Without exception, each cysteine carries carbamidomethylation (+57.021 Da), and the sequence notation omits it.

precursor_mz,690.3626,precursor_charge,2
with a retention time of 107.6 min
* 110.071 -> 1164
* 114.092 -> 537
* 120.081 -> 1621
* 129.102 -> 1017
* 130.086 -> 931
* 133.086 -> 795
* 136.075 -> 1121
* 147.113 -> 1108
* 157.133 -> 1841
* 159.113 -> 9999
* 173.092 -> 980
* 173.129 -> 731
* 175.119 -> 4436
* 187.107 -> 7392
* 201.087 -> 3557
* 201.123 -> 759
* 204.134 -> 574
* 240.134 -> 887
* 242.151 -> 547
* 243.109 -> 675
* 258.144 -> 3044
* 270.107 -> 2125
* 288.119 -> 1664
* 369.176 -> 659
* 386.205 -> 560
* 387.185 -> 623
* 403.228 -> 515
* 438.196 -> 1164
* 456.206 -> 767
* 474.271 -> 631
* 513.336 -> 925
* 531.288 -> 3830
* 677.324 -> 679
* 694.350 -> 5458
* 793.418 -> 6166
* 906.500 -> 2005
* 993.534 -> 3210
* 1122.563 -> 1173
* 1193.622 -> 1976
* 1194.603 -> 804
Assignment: SVAESIVYGALDR (99%)
PTMs: none
Molecular formula: C60H98N16O21
Theoretical neutral mass: 1378.7092 Da
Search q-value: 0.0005
Measured neutral mass: 1378.711 Da
Fragment matches:
mz,ion
136.075,Imm-Y
159.113,a2+
173.092,internal AE-CO
173.129,internal SI-CO
175.119,y1+
187.107,b2+
201.087,internal AE
201.123,internal SI
240.134,b3-H2O+
242.151,internal GAL
258.144,b3+
270.107,internal AES-H2O
288.119,internal AES
369.176,b4-H2O+
386.205,y3-NH3+
387.185,b4+
403.228,y3+
456.206,b5-H2O+
474.271,y4+
531.288,y5+
677.324,y6-NH3+
694.350,y6+
793.418,y7+
906.500,y8+
993.534,y9+
1122.563,y10+
1193.622,y11+

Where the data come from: The digest was prepared with trypsin. For these measurements the instrument was Q Exactive and fragmentation was done by HCD.